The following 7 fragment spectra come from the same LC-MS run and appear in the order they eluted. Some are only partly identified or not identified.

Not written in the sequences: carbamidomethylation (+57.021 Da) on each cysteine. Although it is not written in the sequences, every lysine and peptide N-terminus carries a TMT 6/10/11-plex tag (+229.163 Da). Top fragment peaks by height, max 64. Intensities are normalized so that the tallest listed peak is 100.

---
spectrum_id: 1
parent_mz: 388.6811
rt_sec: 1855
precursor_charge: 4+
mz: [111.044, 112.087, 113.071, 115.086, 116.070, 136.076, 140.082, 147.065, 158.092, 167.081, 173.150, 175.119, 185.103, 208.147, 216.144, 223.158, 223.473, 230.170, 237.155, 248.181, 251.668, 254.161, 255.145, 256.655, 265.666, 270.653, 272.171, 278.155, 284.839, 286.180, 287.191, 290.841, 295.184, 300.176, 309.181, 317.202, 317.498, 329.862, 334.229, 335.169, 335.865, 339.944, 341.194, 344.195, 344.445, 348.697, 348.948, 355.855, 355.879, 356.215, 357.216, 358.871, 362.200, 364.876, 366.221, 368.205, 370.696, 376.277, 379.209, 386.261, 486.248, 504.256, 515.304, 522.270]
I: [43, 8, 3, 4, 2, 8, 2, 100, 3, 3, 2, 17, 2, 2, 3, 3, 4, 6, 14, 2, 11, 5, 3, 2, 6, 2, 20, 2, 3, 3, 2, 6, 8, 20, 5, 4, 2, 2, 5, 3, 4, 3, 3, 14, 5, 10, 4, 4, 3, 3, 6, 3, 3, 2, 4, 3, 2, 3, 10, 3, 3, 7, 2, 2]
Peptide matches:
1. SRGS[Phospho]PRYS[Phospho]PR, 98%
Ion assignments: 112.09: R-NH3 immonium, 136.08: Y immonium, 158.09: y1-NH3, 175.12: y1, 230.17: cleaved tag, 237.16: b2 2+, 254.16: y2-H2O, 255.15: y2-NH3, 265.67: b3 2+, 272.17: y2, 300.18: b4-H3PO4 2+, 317.20: b1, 317.50: b6 3+, 341.19: y3-H3PO4, 379.21: y6-H3PO4 2+, 504.26: y4-H3PO4

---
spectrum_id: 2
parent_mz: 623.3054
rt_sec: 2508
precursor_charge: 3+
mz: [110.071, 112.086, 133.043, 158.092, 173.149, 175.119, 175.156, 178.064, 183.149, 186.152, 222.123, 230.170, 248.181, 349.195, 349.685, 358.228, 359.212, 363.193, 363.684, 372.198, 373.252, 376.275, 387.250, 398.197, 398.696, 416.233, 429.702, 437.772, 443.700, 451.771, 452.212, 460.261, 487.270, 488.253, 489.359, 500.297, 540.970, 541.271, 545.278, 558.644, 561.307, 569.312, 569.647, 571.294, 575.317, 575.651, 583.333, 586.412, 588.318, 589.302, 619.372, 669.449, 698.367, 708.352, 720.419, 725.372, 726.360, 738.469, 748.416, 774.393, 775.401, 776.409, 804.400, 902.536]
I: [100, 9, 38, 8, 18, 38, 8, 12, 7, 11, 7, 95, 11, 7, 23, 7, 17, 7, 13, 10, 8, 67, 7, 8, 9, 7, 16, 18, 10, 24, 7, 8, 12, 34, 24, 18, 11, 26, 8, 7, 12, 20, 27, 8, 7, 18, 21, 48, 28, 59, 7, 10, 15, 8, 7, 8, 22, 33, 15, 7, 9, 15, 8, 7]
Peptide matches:
1. GEKEPPS[Phospho]PGM[Oxidation]ER, 90%
Ion assignments: 112.09: R-NH3 immonium, 158.09: y1-NH3, 175.12: y1, 230.17: cleaved tag, 387.25: b3 2+, 416.23: b2, 451.77: b4 2+, 500.30: b5 2+, 541.27: y5-CH4SO, 583.33: b7-H3PO4 2+, 902.54: b4

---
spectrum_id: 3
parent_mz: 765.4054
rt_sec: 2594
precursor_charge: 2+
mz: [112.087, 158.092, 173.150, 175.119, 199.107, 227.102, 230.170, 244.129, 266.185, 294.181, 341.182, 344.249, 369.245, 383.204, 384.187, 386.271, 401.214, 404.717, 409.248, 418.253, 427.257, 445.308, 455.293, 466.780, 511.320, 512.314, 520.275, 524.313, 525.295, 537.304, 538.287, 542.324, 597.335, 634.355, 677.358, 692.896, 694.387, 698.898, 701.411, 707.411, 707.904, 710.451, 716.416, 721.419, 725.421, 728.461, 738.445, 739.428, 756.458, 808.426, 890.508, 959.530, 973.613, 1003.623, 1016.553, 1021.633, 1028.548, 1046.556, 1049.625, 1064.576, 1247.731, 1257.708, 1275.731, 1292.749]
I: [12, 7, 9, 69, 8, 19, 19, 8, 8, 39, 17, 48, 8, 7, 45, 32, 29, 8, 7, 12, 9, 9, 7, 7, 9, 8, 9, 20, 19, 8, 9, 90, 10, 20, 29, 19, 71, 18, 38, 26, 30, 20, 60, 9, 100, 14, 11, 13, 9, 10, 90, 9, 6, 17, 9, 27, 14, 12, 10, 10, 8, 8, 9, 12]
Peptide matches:
1. RSS[Phospho]PVPPVPER, 95%
Ion assignments: 112.09: R-NH3 immonium, 158.09: y1-NH3, 175.12: y1, 199.11: internal PE-CO, 227.10: internal PE, 230.17: cleaved tag, 294.18: internal PVP, 383.20: y3-H2O, 384.19: y3-NH3, 386.27: b1, 401.21: y3, 418.25: b6-H3PO4 2+, 445.31: a2, 455.29: b2-H2O, 466.78: b7-H3PO4 2+, 520.28: internal PPVPE, 542.32: b3-H3PO4, 597.34: y5, 677.36: y6-NH3, 694.39: y6, 716.42: parent-H3PO4 2+, 738.45: b5-H3PO4, 890.51: y8, 959.53: y9-H3PO4, 1046.56: y10-H3PO4, 1257.71: b10-H3PO4

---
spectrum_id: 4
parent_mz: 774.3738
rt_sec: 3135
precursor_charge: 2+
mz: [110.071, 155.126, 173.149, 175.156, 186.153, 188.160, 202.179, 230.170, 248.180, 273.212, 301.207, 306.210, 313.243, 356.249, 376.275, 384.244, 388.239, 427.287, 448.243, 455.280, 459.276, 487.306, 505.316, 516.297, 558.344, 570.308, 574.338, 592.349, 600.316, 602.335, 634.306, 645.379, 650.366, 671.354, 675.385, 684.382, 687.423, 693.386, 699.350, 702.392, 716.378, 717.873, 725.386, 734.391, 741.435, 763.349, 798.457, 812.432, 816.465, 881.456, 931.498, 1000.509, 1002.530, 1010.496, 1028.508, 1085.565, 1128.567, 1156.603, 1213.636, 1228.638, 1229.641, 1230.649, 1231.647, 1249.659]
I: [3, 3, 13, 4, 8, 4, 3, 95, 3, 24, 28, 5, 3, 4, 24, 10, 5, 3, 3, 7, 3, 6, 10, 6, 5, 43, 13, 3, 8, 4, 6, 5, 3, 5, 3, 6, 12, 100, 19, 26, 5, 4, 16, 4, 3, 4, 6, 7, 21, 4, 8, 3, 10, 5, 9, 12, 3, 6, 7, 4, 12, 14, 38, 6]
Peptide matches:
1. AM[Oxidation]ADELS[Phospho]EK, 99%
Ion assignments: 230.17: cleaved tag, 273.21: a1, 301.21: b1, 376.28: y1, 384.24: b2-CH4SO, 448.24: b2, 455.28: b3-CH4SO, 487.31: y2-H2O, 505.32: y2, 570.31: b4-CH4SO, 574.34: y3-H3PO4, 634.31: b4, 687.42: y4-H3PO4, 699.35: b5-CH4SO, 725.39: parent-H3PO4 2+, 763.35: b5, 812.43: b6-CH4SO, 816.47: y5-H3PO4, 931.50: y6-H3PO4, 1002.53: y7-H3PO4

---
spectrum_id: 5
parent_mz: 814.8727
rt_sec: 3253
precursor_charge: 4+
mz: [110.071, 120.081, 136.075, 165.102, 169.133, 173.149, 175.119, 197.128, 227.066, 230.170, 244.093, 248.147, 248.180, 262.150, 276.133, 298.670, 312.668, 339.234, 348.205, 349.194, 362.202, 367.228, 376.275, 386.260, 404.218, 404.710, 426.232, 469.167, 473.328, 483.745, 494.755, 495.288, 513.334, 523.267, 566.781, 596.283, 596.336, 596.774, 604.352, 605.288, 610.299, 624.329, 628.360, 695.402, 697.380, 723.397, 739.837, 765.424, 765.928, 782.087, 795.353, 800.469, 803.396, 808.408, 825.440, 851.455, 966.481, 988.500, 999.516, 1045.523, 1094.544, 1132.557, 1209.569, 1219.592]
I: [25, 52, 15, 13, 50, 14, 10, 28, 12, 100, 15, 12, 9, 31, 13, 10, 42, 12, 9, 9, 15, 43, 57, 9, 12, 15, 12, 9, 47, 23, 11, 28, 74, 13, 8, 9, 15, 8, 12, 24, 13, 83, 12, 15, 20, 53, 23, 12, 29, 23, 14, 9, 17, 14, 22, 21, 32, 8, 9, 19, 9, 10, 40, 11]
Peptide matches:
1. HQEVQDQDPVFQGSDSSGYQS[Phospho]DHK, 99%
Ion assignments: 110.07: H immonium, 120.08: F immonium, 136.08: Y immonium, 169.13: internal PV-CO, 197.13: internal PV, 230.17: cleaved tag, 244.09: internal QD, 248.15: b2 2+, 276.13: internal FQ, 312.67: b3 2+, 339.23: a1, 349.19: y4-H3PO4 2+, 362.20: b4 2+, 367.23: b1, 376.28: y1, 426.23: b5 2+, 483.75: b6 2+, 494.76: y6-H3PO4 2+, 495.29: b2, 513.33: y2, 523.27: y7-H3PO4 2+, 566.78: y8-H3PO4 2+, 596.28: b8-H2O 2+, 596.34: a3, 596.77: b8-NH3 2+, 605.29: b8 2+, 610.30: y9-H3PO4 2+, 624.33: b3, 628.36: y3, 695.40: a4, 697.38: y4-H3PO4, 723.40: b4, 739.84: y12-H3PO4 2+, 795.35: y4, 825.44: y5-H3PO4, 851.46: b5, 966.48: b6, 988.50: y6-H3PO4, 1045.52: y7-H3PO4, 1094.54: b7, 1132.56: y8-H3PO4, 1209.57: b8, 1219.59: y9-H3PO4

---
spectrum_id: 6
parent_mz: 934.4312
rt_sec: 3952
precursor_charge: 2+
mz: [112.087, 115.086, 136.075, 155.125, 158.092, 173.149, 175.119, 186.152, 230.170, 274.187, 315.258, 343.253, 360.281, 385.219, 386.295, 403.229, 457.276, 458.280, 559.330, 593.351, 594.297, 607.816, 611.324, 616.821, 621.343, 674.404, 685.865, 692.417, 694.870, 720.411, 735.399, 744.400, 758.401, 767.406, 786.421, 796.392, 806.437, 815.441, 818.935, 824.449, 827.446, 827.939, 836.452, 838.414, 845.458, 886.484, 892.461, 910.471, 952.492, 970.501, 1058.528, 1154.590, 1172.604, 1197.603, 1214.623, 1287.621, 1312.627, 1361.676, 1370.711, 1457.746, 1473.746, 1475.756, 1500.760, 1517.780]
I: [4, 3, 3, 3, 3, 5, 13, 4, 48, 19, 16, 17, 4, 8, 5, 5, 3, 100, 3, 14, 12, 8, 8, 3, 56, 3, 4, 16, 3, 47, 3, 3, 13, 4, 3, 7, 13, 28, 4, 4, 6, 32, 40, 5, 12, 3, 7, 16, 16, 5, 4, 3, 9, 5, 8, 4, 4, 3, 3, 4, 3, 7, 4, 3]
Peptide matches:
1. LDYVPS[Phospho]SAS[Phospho]REVR, 55%
2. LDYVPS[Phospho]S[Phospho]ASREVR, 40%
The fragments leave the site open.
Ion assignments for the leading candidate: 112.09: R-NH3 immonium, 136.08: Y immonium, 158.09: y1-NH3, 175.12: y1, 230.17: cleaved tag, 274.19: y2, 315.26: a1, 343.25: b1, 385.22: y3-H2O, 403.23: y3, 458.28: b2, 559.33: y4, 593.35: a3, 621.34: b3, 692.42: a4, 720.41: b4, 786.42: y7-H3PO4, 886.48: b6-H3PO4

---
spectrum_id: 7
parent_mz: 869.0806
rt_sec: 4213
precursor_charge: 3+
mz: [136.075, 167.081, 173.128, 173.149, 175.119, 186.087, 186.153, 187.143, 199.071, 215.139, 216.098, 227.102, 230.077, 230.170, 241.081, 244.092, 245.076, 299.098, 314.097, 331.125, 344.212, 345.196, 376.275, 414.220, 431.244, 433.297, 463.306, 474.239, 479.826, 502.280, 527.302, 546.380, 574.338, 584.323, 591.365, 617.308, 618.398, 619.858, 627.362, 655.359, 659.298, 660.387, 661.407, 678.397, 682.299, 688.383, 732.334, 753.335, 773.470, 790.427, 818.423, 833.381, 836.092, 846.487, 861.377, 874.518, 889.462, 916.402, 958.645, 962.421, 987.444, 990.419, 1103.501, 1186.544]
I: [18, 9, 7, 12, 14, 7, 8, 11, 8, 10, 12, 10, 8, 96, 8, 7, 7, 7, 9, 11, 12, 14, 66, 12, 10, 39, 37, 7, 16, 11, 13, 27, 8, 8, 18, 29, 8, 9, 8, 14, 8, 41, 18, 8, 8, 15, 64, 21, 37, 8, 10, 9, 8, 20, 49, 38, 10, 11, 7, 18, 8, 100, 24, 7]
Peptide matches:
1. NSADDEELTNDSLTLS[Phospho]QSK, 98%
Ion assignments: 187.14: internal LT-CO, 215.14: internal LT, 216.10: internal TN, 230.08: internal ND, 230.17: cleaved tag, 245.08: internal DE, 331.13: internal TND, 344.21: b1, 376.28: y1, 414.22: b2-NH3, 431.24: b2, 463.31: y2, 502.28: b3, 574.34: y3-NH3, 591.37: y3, 617.31: b4, 660.39: y4-H3PO4, 732.33: b5, 773.47: y5-H3PO4, 833.38: a6, 861.38: b6, 874.52: y6-H3PO4, 962.42: a7, 990.42: b7, 1103.50: b8, 1186.54: b9-H2O

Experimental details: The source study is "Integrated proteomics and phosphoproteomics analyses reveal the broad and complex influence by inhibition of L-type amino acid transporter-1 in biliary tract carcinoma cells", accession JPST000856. Species: Homo sapiens. Four biliary tract cancer cell lines were treated with the LAT1-specific inhibitor JPH203 to examine changes in protein expression and phosphorylation signalling. Treated and control samples of each cell line were labelled with tandem mass tags and analysed as whole proteome and as IMAC-enriched phosphoproteome, each labelled set split into several fractions. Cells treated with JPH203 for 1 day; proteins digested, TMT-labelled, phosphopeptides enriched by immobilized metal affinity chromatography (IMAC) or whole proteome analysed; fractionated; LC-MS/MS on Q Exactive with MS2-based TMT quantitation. Conditions of this sample: strain: HuCCT1; material: biliary tract cancer cells; extract: IMAC phosphopeptide enrichment. Protease for the digest: trypsin. Run on Q Exactive.